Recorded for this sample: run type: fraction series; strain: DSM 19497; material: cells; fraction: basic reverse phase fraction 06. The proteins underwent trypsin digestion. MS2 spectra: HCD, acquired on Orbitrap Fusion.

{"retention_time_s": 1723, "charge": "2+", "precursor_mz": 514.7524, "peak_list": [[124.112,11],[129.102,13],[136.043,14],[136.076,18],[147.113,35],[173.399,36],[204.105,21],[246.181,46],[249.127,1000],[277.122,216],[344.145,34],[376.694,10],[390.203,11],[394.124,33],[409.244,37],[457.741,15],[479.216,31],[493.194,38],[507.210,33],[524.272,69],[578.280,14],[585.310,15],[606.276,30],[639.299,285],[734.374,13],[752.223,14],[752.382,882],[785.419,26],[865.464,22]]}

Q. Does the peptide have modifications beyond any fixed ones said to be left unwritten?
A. Yes. Modification(s): dioxidation on M1.

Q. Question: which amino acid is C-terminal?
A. K, that is, lysine.

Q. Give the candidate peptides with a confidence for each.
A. M(diox)IIDDYVK (probable, 90%)

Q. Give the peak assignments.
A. 249.127: a2, 752.382: y6, 639.299: y5, 277.122: b2, 524.272: y4, 246.181: y2, 493.194: int. DDYV, 409.244: y3, 147.113: y1, 344.145: int. IDD, 394.124: int. DDY, 507.210: int. IDDY, 865.464: y7, 136.076: immonium Y, 136.043: a1, 129.102: y1-18, 734.374: y6-18, 390.203: b3, 376.694: y6^2+

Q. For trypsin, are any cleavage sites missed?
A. No, none.

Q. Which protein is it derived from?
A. Succinate dehydrogenase hydrophobic membrane anchor subunit (FEAC_26470, A0A0D8FRM8), residues 90 to 97.

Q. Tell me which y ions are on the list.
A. y1, y2, y3, y4, y5, y6 and y7.

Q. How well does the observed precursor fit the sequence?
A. From the calculated m/z, 514.7521, an error of +0.6 ppm follows.